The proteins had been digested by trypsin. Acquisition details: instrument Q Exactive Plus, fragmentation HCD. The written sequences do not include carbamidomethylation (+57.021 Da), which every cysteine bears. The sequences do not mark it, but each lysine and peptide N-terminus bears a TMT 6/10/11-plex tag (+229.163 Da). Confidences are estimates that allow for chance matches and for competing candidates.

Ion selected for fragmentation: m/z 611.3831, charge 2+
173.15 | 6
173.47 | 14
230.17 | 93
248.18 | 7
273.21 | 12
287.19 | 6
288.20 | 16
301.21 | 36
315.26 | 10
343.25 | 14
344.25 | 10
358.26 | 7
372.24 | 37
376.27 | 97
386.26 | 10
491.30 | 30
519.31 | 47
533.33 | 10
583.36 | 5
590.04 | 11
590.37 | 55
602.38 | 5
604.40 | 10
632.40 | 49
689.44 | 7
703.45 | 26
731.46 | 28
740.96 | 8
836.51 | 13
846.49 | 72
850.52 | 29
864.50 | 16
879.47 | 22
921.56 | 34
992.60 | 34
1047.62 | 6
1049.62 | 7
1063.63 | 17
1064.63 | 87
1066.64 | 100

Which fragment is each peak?
376.27  y1
491.30  y2
590.37  y3
703.45  y4
850.52  y5
921.56  y6
301.21  b1
372.24  b2
519.31  b3
632.40  b4
731.46  b5
846.49  b6
358.26  y1-H2O
273.21  a1
344.25  a2
604.40  a4
602.38  parent-H2O 2+
230.17  cleaved tag

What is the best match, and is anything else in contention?
AAFIVDK, high, 98%

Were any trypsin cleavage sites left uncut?
Missed cleavages: none.

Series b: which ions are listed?
b1, b2, b3, b4, b5 and b6.

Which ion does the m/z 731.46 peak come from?
The ion b5 accounts for m/z 731.46: the first 5 residues (AAFIV), charge 1+.

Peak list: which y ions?
y1, y2, y3, y4, y5 and y6.